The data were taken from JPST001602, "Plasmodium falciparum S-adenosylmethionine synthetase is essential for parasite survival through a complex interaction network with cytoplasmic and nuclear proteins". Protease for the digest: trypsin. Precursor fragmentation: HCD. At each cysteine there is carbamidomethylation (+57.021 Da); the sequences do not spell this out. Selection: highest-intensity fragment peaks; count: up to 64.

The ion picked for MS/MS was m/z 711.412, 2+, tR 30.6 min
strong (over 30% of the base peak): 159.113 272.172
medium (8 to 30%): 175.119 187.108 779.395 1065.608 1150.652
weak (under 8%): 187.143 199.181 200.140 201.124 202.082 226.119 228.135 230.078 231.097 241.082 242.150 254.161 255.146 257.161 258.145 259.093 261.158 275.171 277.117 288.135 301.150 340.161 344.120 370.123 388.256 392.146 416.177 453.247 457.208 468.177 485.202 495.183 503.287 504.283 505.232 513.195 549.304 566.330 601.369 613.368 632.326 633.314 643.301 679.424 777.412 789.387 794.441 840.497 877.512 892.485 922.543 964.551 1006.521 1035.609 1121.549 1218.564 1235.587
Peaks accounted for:
y1 175.119
y2 272.172
y5 613.368
y7 840.497
y9 1065.608
b8 922.543
b10 1150.652
y2-H2O 254.161
y2-NH3 255.146
a2 201.124
int(NL-CO) 200.140
int(PQ) 226.119
int(NL) 228.135
int(PQN) 340.161
int(PQNL) 453.247
int(PQNLL) 566.330
Assignment: DLKPQNLLIDPR - 99%
Calculated monoisotopic mass: 1420.8038 Da
Cleavages seen: 6 of 11
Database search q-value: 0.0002
Precursor neutral mass: 1420.809 Da
Probably co-isolated: SVNDNIFEDIQK [z=2] - b2 187.108, y2 275.171, b3 301.150, y3 388.256, b4 416.177, y4 503.287, y5 632.326, b6 643.301, y6 779.395, y7 892.485, y8 1006.521, y9 1121.549, y10 1235.587